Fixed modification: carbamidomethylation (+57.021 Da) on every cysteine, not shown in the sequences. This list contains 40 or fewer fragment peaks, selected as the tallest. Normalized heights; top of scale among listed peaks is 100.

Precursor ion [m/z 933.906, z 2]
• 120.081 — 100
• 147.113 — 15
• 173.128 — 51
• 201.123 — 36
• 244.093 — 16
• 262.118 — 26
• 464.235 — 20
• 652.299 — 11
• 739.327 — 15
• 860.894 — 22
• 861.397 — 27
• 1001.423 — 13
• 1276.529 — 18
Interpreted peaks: 147.11 is y1+ +K; 464.24 is y4+ +SET; 652.30 is y6+ +GM; 739.33 is y7+ +S; 1001.42 is y9+ +DF; 1276.53 is y12+ +STS; 201.12 is b2+ +SL; 173.13 is a2+; 244.09 is int(NE); 262.12 is int(FN); 120.08 is imm(F)
Proposed peptides:
1. SLFNESTSDFSGMSETK, 90%
Mods: none; Intensity explained: 87%; Bond coverage: 7 of 16; Residues whose order the peaks leave open: S1-L2, F3-E5, S6-S8, D9-F10, G12-M13, S14-T16

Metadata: The origin of the sample is Rattus norvegicus. Proteolytic enzyme: trypsin.